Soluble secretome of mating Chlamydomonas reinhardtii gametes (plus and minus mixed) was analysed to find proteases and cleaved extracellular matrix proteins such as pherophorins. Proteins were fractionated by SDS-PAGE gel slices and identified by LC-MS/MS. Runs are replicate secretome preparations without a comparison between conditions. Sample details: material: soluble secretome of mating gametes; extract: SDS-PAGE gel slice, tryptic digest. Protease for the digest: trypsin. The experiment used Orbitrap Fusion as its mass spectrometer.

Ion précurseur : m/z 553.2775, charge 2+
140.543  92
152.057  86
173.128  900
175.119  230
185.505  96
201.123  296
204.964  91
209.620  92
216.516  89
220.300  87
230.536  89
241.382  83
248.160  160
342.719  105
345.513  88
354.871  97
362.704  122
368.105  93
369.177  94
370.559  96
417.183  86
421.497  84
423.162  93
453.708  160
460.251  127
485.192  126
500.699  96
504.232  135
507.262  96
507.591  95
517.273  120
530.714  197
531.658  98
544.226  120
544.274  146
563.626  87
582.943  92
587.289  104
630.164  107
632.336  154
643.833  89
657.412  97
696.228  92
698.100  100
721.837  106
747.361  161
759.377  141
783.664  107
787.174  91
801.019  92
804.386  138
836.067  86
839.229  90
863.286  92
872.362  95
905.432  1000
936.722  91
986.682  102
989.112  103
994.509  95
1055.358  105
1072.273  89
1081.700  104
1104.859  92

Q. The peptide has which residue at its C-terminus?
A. The residue is arginine (R).

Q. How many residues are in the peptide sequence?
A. Residue count: 11.

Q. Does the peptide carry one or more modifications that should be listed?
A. No.

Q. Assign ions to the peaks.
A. 905.432 = y9, 173.128 = a2, 201.123 = b2, 175.119 = y1, 747.361 = y7, 632.336 = y6, 544.274 = prec-H2O++, 804.386 = y8, 460.251 = y4

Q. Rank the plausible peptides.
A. TVTGDTAGIDR
Confidence: high, 99%